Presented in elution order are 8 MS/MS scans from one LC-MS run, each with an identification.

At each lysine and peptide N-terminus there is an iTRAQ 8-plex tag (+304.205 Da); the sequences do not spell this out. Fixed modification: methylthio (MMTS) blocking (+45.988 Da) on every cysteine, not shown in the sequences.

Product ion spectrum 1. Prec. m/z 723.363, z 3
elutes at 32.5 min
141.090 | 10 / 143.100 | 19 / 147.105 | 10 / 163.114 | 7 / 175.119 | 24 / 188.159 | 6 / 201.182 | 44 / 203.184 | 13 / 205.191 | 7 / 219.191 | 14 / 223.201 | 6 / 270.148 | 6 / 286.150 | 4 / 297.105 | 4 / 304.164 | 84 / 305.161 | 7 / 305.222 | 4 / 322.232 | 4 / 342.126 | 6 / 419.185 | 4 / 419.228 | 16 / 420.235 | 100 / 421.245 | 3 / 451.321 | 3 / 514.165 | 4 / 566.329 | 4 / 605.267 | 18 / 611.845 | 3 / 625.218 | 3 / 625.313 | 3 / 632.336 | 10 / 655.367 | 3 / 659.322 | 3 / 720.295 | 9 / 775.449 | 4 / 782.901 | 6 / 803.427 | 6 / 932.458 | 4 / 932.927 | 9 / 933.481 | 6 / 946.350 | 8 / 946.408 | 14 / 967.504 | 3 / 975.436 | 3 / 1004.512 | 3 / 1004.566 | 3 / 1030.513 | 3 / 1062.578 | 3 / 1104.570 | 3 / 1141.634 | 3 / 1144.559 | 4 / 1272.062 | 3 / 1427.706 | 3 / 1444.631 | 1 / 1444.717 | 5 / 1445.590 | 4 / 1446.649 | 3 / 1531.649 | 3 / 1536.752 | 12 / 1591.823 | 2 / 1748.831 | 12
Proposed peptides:
1. DPDASKPEDWDER - near certain
Annotated peaks:
141.090 | 10 <?> / 143.100 | 19 <?> / 147.105 | 10 <?> / 163.114 | 7 <?> / 175.119 | 24 <y1> / 188.159 | 6 <?> / 201.182 | 44 <?> / 203.184 | 13 <?> / 205.191 | 7 <?> / 219.191 | 14 <?> / 223.201 | 6 <?> / 270.148 | 6 <?> / 286.150 | 4 <y2-18> / 297.105 | 4 <?> / 304.164 | 84 <y2> / 305.161 | 7 <?> / 305.222 | 4 <?> / 322.232 | 4 <?> / 342.126 | 6 <int(PED)> / 419.185 | 4 <y3> / 419.228 | 16 <?> / 420.235 | 100 <b1> / 421.245 | 3 <?> / 451.321 | 3 <?> / 514.165 | 4 <?> / 566.329 | 4 <?> / 605.267 | 18 <y4> / 611.845 | 3 <b6^2+> / 625.218 | 3 <?> / 625.313 | 3 <?> / 632.336 | 10 <?> / 655.367 | 3 <?> / 659.322 | 3 <?> / 720.295 | 9 <y5> / 775.449 | 4 <?> / 782.901 | 6 <?> / 803.427 | 6 <?> / 932.458 | 4 <?> / 932.927 | 9 <?> / 933.481 | 6 <?> / 946.350 | 8 <?> / 946.408 | 14 <y7> / 967.504 | 3 <?> / 975.436 | 3 <?> / 1004.512 | 3 <?> / 1004.566 | 3 <?> / 1030.513 | 3 <?> / 1062.578 | 3 <?> / 1104.570 | 3 <?> / 1141.634 | 3 <?> / 1144.559 | 4 <?> / 1272.062 | 3 <?> / 1427.706 | 3 <?> / 1444.631 | 1 <?> / 1444.717 | 5 <?> / 1445.590 | 4 <?> / 1446.649 | 3 <?> / 1531.649 | 3 <?> / 1536.752 | 12 <y10> / 1591.823 | 2 <?> / 1748.831 | 12 <y12>

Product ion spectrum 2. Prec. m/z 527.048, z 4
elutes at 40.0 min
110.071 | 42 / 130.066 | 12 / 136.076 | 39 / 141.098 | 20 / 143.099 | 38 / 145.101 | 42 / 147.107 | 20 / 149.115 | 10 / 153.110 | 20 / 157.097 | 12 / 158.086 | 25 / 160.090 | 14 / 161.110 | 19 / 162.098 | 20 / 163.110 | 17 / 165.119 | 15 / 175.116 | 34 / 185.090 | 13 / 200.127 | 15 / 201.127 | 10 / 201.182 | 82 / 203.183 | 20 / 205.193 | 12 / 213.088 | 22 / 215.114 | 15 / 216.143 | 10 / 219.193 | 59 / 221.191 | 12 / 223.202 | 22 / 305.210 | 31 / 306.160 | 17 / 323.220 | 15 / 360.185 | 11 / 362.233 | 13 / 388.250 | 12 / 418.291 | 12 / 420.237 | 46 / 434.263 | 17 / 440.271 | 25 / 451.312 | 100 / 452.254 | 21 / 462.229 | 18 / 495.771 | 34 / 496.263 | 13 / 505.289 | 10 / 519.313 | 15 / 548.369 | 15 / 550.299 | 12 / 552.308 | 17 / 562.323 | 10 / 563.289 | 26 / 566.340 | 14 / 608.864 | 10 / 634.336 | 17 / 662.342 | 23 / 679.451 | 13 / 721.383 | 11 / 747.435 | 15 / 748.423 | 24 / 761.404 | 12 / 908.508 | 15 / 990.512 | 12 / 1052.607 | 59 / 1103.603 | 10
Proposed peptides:
1. NRPSSGSLIQVVTTEGR - near certain
Annotated peaks:
110.071 | 42 <?> / 130.066 | 12 <?> / 136.076 | 39 <?> / 141.098 | 20 <?> / 143.099 | 38 <?> / 145.101 | 42 <?> / 147.107 | 20 <?> / 149.115 | 10 <?> / 153.110 | 20 <?> / 157.097 | 12 <?> / 158.086 | 25 <?> / 160.090 | 14 <?> / 161.110 | 19 <?> / 162.098 | 20 <?> / 163.110 | 17 <?> / 165.119 | 15 <?> / 175.116 | 34 <y1> / 185.090 | 13 <?> / 200.127 | 15 <?> / 201.127 | 10 <?> / 201.182 | 82 <?> / 203.183 | 20 <?> / 205.193 | 12 <?> / 213.088 | 22 <?> / 215.114 | 15 <y2-17> / 216.143 | 10 <?> / 219.193 | 59 <?> / 221.191 | 12 <?> / 223.202 | 22 <?> / 305.210 | 31 <intact tag> / 306.160 | 17 <?> / 323.220 | 15 <?> / 360.185 | 11 <?> / 362.233 | 13 <?> / 388.250 | 12 <?> / 418.291 | 12 <?> / 420.237 | 46 <?> / 434.263 | 17 <?> / 440.271 | 25 <?> / 451.312 | 100 <?> / 452.254 | 21 <b6^2+> / 462.229 | 18 <y4> / 495.771 | 34 <b7^2+> / 496.263 | 13 <?> / 505.289 | 10 <?> / 519.313 | 15 <?> / 548.369 | 15 <?> / 550.299 | 12 <?> / 552.308 | 17 <b8^2+> / 562.323 | 10 <?> / 563.289 | 26 <y5> / 566.340 | 14 <?> / 608.864 | 10 <?> / 634.336 | 17 <?> / 662.342 | 23 <y6> / 679.451 | 13 <?> / 721.383 | 11 <?> / 747.435 | 15 <?> / 748.423 | 24 <?> / 761.404 | 12 <y7> / 908.508 | 15 <?> / 990.512 | 12 <b7> / 1052.607 | 59 <?> / 1103.603 | 10 <b8>

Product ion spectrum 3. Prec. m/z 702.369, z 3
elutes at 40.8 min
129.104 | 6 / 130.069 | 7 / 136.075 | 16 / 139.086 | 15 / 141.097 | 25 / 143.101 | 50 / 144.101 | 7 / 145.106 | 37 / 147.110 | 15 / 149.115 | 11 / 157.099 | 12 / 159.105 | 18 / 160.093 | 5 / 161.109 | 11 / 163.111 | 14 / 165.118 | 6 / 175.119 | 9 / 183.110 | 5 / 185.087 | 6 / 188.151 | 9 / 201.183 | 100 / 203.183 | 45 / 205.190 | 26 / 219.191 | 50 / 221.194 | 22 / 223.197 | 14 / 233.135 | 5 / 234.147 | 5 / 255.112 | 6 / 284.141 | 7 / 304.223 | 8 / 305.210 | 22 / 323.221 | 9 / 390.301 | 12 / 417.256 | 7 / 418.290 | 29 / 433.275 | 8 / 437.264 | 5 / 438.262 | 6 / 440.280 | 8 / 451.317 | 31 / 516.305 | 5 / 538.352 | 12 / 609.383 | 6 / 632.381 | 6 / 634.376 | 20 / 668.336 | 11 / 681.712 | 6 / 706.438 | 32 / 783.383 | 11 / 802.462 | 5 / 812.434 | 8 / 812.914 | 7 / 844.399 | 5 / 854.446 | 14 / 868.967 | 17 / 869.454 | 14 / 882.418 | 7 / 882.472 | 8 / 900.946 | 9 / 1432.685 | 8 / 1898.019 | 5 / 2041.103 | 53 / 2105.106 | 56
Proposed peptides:
1. LTDCVVM[+15.9949]RDPASK - near certain
Annotated peaks:
129.104 | 6 <?> / 130.069 | 7 <?> / 136.075 | 16 <?> / 139.086 | 15 <?> / 141.097 | 25 <?> / 143.101 | 50 <?> / 144.101 | 7 <?> / 145.106 | 37 <?> / 147.110 | 15 <?> / 149.115 | 11 <?> / 157.099 | 12 <?> / 159.105 | 18 <?> / 160.093 | 5 <?> / 161.109 | 11 <?> / 163.111 | 14 <?> / 165.118 | 6 <?> / 175.119 | 9 <?> / 183.110 | 5 <?> / 185.087 | 6 <?> / 188.151 | 9 <?> / 201.183 | 100 <?> / 203.183 | 45 <?> / 205.190 | 26 <?> / 219.191 | 50 <?> / 221.194 | 22 <?> / 223.197 | 14 <?> / 233.135 | 5 <?> / 234.147 | 5 <?> / 255.112 | 6 <?> / 284.141 | 7 <?> / 304.223 | 8 <?> / 305.210 | 22 <intact tag> / 323.221 | 9 <?> / 390.301 | 12 <a1> / 417.256 | 7 <?> / 418.290 | 29 <b1> / 433.275 | 8 <?> / 437.264 | 5 <?> / 438.262 | 6 <?> / 440.280 | 8 <?> / 451.317 | 31 <y1> / 516.305 | 5 <?> / 538.352 | 12 <y2> / 609.383 | 6 <y3> / 632.381 | 6 <?> / 634.376 | 20 <b3> / 668.336 | 11 <?> / 681.712 | 6 <?> / 706.438 | 32 <y4> / 783.383 | 11 <b4> / 802.462 | 5 <?> / 812.434 | 8 <?> / 812.914 | 7 <?> / 844.399 | 5 <y12^2+> / 854.446 | 14 <?> / 868.967 | 17 <?> / 869.454 | 14 <?> / 882.418 | 7 <?> / 882.472 | 8 <?> / 900.946 | 9 <?> / 1432.685 | 8 <?> / 1898.019 | 5 <?> / 2041.103 | 53 <?> / 2105.106 | 56 <prec>

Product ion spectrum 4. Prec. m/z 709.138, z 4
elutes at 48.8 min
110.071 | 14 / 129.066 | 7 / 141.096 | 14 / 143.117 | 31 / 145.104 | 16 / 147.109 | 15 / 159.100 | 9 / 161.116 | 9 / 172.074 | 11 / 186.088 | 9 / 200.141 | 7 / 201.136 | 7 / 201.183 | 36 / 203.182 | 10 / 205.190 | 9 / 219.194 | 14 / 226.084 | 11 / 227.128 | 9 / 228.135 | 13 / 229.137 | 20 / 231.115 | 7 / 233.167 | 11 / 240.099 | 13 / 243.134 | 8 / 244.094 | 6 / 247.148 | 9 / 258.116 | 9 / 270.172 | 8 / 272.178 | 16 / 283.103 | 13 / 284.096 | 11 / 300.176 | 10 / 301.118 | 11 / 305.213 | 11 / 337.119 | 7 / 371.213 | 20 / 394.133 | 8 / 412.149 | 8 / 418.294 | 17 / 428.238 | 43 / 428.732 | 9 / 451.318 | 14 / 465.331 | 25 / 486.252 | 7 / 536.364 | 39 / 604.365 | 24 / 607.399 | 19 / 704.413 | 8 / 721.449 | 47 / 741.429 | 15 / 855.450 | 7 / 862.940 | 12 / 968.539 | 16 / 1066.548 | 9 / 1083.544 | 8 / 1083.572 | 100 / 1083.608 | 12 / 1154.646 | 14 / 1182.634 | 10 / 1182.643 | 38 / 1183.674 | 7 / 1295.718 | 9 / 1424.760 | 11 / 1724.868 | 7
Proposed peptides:
1. LGEHNIEVLEGNEQFINAAK - very likely
Annotated peaks:
110.071 | 14 <imm H> / 129.066 | 7 <?> / 141.096 | 14 <?> / 143.117 | 31 <?> / 145.104 | 16 <?> / 147.109 | 15 <?> / 159.100 | 9 <?> / 161.116 | 9 <?> / 172.074 | 11 <?> / 186.088 | 9 <?> / 200.141 | 7 <?> / 201.136 | 7 <?> / 201.183 | 36 <?> / 203.182 | 10 <?> / 205.190 | 9 <?> / 219.194 | 14 <?> / 226.084 | 11 <?> / 227.128 | 9 <?> / 228.135 | 13 <?> / 229.137 | 20 <?> / 231.115 | 7 <?> / 233.167 | 11 <?> / 240.099 | 13 <?> / 243.134 | 8 <?> / 244.094 | 6 <?> / 247.148 | 9 <?> / 258.116 | 9 <?> / 270.172 | 8 <?> / 272.178 | 16 <?> / 283.103 | 13 <?> / 284.096 | 11 <?> / 300.176 | 10 <?> / 301.118 | 11 <?> / 305.213 | 11 <intact tag> / 337.119 | 7 <?> / 371.213 | 20 <b4^2+> / 394.133 | 8 <?> / 412.149 | 8 <?> / 418.294 | 17 <b1> / 428.238 | 43 <b5^2+> / 428.732 | 9 <?> / 451.318 | 14 <y1> / 465.331 | 25 <?> / 486.252 | 7 <?> / 536.364 | 39 <?> / 604.365 | 24 <b3> / 607.399 | 19 <?> / 704.413 | 8 <?> / 721.449 | 47 <?> / 741.429 | 15 <b4> / 855.450 | 7 <b5> / 862.940 | 12 <?> / 968.539 | 16 <b6> / 1066.548 | 9 <?> / 1083.544 | 8 <?> / 1083.572 | 100 <?> / 1083.608 | 12 <?> / 1154.646 | 14 <?> / 1182.634 | 10 <?> / 1182.643 | 38 <?> / 1183.674 | 7 <?> / 1295.718 | 9 <?> / 1424.760 | 11 <?> / 1724.868 | 7 <?>

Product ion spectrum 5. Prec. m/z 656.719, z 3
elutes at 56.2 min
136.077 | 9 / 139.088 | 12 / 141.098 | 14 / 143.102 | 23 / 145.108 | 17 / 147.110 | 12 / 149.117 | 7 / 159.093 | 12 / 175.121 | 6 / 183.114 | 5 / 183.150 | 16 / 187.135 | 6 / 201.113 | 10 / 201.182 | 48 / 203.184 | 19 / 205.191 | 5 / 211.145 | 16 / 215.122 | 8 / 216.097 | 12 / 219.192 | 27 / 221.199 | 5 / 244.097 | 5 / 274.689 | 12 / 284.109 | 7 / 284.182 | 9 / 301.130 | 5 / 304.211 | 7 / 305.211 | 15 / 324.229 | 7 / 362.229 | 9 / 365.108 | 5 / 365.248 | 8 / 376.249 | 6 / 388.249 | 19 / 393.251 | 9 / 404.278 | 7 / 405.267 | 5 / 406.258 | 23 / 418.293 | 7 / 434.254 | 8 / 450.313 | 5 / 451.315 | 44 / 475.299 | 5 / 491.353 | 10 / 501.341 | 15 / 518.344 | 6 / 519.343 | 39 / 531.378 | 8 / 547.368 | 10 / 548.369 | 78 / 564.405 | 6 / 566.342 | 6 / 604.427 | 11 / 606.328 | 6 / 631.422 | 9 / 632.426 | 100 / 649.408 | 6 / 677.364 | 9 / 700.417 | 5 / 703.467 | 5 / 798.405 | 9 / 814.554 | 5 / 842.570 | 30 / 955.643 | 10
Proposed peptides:
1. TIIPLISQCTPK - near certain
Annotated peaks:
136.077 | 9 <?> / 139.088 | 12 <?> / 141.098 | 14 <?> / 143.102 | 23 <?> / 145.108 | 17 <?> / 147.110 | 12 <?> / 149.117 | 7 <?> / 159.093 | 12 <?> / 175.121 | 6 <?> / 183.114 | 5 <?> / 183.150 | 16 <int(IP-28)> / 187.135 | 6 <?> / 201.113 | 10 <?> / 201.182 | 48 <?> / 203.184 | 19 <?> / 205.191 | 5 <?> / 211.145 | 16 <int(IP)> / 215.122 | 8 <?> / 216.097 | 12 <int(SQ)> / 219.192 | 27 <?> / 221.199 | 5 <?> / 244.097 | 5 <?> / 274.689 | 12 <y2^2+> / 284.109 | 7 <?> / 284.182 | 9 <?> / 301.130 | 5 <?> / 304.211 | 7 <?> / 305.211 | 15 <intact tag> / 324.229 | 7 <int(IIP)> / 362.229 | 9 <?> / 365.108 | 5 <?> / 365.248 | 8 <?> / 376.249 | 6 <?> / 388.249 | 19 <?> / 393.251 | 9 <?> / 404.278 | 7 <?> / 405.267 | 5 <?> / 406.258 | 23 <b1> / 418.293 | 7 <?> / 434.254 | 8 <?> / 450.313 | 5 <?> / 451.315 | 44 <y1> / 475.299 | 5 <?> / 491.353 | 10 <a2> / 501.341 | 15 <b2-18> / 518.344 | 6 <?> / 519.343 | 39 <b2> / 531.378 | 8 <?> / 547.368 | 10 <?> / 548.369 | 78 <y2> / 564.405 | 6 <?> / 566.342 | 6 <?> / 604.427 | 11 <a3> / 606.328 | 6 <?> / 631.422 | 9 <?> / 632.426 | 100 <b3> / 649.408 | 6 <y3> / 677.364 | 9 <?> / 700.417 | 5 <?> / 703.467 | 5 <?> / 798.405 | 9 <y4> / 814.554 | 5 <?> / 842.570 | 30 <b5> / 955.643 | 10 <b6>

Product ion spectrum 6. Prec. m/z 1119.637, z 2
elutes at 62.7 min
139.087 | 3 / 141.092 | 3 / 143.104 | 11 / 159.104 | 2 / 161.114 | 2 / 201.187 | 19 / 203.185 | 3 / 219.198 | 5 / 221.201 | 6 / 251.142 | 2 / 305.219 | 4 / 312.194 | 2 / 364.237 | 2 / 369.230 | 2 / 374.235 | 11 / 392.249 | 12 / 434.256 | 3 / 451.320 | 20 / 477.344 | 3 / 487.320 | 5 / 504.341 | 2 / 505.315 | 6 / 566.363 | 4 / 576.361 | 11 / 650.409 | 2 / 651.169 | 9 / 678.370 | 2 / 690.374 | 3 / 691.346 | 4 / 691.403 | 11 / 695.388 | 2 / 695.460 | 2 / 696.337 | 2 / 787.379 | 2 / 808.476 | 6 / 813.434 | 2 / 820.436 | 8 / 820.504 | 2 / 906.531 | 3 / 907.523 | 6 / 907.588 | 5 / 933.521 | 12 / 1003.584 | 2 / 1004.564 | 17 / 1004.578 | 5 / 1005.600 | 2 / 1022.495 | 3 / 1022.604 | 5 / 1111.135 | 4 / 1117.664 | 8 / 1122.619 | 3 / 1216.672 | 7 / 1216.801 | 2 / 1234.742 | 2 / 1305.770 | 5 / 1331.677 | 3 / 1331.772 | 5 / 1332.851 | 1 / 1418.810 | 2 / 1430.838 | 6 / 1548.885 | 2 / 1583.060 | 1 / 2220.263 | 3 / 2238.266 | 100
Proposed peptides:
1. SLADELALVDVLEDK - near certain
Annotated peaks:
139.087 | 3 <?> / 141.092 | 3 <?> / 143.104 | 11 <?> / 159.104 | 2 <?> / 161.114 | 2 <?> / 201.187 | 19 <?> / 203.185 | 3 <?> / 219.198 | 5 <?> / 221.201 | 6 <?> / 251.142 | 2 <?> / 305.219 | 4 <?> / 312.194 | 2 <?> / 364.237 | 2 <?> / 369.230 | 2 <?> / 374.235 | 11 <?> / 392.249 | 12 <b1> / 434.256 | 3 <?> / 451.320 | 20 <y1> / 477.344 | 3 <a2> / 487.320 | 5 <b2-18> / 504.341 | 2 <?> / 505.315 | 6 <?> / 566.363 | 4 <?> / 576.361 | 11 <b3> / 650.409 | 2 <?> / 651.169 | 9 <?> / 678.370 | 2 <y3-17> / 690.374 | 3 <?> / 691.346 | 4 <?> / 691.403 | 11 <b4> / 695.388 | 2 <y3> / 695.460 | 2 <?> / 696.337 | 2 <?> / 787.379 | 2 <?> / 808.476 | 6 <y4> / 813.434 | 2 <?> / 820.436 | 8 <b5> / 820.504 | 2 <?> / 906.531 | 3 <?> / 907.523 | 6 <y5> / 907.588 | 5 <?> / 933.521 | 12 <b6> / 1003.584 | 2 <?> / 1004.564 | 17 <b7> / 1004.578 | 5 <?> / 1005.600 | 2 <?> / 1022.495 | 3 <?> / 1022.604 | 5 <?> / 1111.135 | 4 <prec-17^2+> / 1117.664 | 8 <b8> / 1122.619 | 3 <?> / 1216.672 | 7 <?> / 1216.801 | 2 <?> / 1234.742 | 2 <y8> / 1305.770 | 5 <y9> / 1331.677 | 3 <?> / 1331.772 | 5 <?> / 1332.851 | 1 <?> / 1418.810 | 2 <?> / 1430.838 | 6 <b11> / 1548.885 | 2 <?> / 1583.060 | 1 <?> / 2220.263 | 3 <?> / 2238.266 | 100 <?>

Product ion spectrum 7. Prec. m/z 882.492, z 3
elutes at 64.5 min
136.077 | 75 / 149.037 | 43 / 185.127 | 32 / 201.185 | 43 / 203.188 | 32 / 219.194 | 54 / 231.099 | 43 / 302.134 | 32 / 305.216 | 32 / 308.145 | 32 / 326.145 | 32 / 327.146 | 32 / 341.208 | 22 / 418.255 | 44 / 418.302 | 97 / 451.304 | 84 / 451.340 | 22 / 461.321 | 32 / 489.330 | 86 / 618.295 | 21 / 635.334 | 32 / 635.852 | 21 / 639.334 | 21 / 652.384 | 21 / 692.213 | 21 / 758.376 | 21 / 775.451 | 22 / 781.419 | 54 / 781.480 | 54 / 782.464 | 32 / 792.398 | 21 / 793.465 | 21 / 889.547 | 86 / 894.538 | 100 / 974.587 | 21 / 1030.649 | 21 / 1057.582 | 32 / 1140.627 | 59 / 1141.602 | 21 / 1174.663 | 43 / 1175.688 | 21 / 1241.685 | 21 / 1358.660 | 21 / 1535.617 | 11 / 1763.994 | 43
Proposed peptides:
1. LAYELYTEALGIDPNNIK - very likely
Annotated peaks:
136.077 | 75 <imm Y> / 149.037 | 43 <?> / 185.127 | 32 <?> / 201.185 | 43 <?> / 203.188 | 32 <?> / 219.194 | 54 <?> / 231.099 | 43 <?> / 302.134 | 32 <int(TEA)> / 305.216 | 32 <?> / 308.145 | 32 <?> / 326.145 | 32 <int(PNN)> / 327.146 | 32 <?> / 341.208 | 22 <?> / 418.255 | 44 <?> / 418.302 | 97 <b1> / 451.304 | 84 <?> / 451.340 | 22 <?> / 461.321 | 32 <?> / 489.330 | 86 <b2> / 618.295 | 21 <?> / 635.334 | 32 <?> / 635.852 | 21 <?> / 639.334 | 21 <?> / 652.384 | 21 <b3> / 692.213 | 21 <?> / 758.376 | 21 <?> / 775.451 | 22 <y4-17> / 781.419 | 54 <?> / 781.480 | 54 <?> / 782.464 | 32 <?> / 792.398 | 21 <?> / 793.465 | 21 <?> / 889.547 | 86 <y5> / 894.538 | 100 <b5> / 974.587 | 21 <?> / 1030.649 | 21 <?> / 1057.582 | 32 <b6> / 1140.627 | 59 <b7-18> / 1141.602 | 21 <?> / 1174.663 | 43 <y8> / 1175.688 | 21 <?> / 1241.685 | 21 <?> / 1358.660 | 21 <?> / 1535.617 | 11 <?> / 1763.994 | 43 <?>

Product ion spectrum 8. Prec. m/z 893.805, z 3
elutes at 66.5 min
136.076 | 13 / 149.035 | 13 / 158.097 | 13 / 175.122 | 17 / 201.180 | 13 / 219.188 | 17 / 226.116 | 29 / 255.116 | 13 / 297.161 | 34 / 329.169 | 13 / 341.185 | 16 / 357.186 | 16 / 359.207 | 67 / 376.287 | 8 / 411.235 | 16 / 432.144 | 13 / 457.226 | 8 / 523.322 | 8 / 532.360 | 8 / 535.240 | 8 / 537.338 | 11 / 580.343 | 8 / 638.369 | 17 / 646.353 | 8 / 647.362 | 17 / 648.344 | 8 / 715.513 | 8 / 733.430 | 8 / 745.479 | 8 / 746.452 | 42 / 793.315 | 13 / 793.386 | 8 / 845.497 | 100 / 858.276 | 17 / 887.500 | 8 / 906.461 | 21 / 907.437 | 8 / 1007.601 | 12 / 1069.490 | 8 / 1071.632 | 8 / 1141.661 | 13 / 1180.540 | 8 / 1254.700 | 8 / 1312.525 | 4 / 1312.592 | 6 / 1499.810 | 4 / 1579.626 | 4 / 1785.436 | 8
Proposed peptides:
1. VQDVVPQALLDQYLSMTDPSR - very likely
Annotated peaks:
136.076 | 13 <imm Y> / 149.035 | 13 <?> / 158.097 | 13 <?> / 175.122 | 17 <y1> / 201.180 | 13 <?> / 219.188 | 17 <?> / 226.116 | 29 <?> / 255.116 | 13 <?> / 297.161 | 34 <?> / 329.169 | 13 <?> / 341.185 | 16 <?> / 357.186 | 16 <?> / 359.207 | 67 <y3> / 376.287 | 8 <a1> / 411.235 | 16 <?> / 432.144 | 13 <?> / 457.226 | 8 <?> / 523.322 | 8 <?> / 532.360 | 8 <?> / 535.240 | 8 <?> / 537.338 | 11 <?> / 580.343 | 8 <?> / 638.369 | 17 <?> / 646.353 | 8 <?> / 647.362 | 17 <b3> / 648.344 | 8 <?> / 715.513 | 8 <?> / 733.430 | 8 <?> / 745.479 | 8 <?> / 746.452 | 42 <b4> / 793.315 | 13 <?> / 793.386 | 8 <?> / 845.497 | 100 <b5> / 858.276 | 17 <?> / 887.500 | 8 <?> / 906.461 | 21 <?> / 907.437 | 8 <?> / 1007.601 | 12 <?> / 1069.490 | 8 <y9> / 1071.632 | 8 <?> / 1141.661 | 13 <b8> / 1180.540 | 8 <y10-17> / 1254.700 | 8 <?> / 1312.525 | 4 <?> / 1312.592 | 6 <y11> / 1499.810 | 4 <?> / 1579.626 | 4 <?> / 1785.436 | 8 <?>

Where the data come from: Sample from Homo sapiens. Sample conditions: strain: Calu-3; material: cells. The digestion used trypsin. Instrument of acquisition: TripleTOF 5600.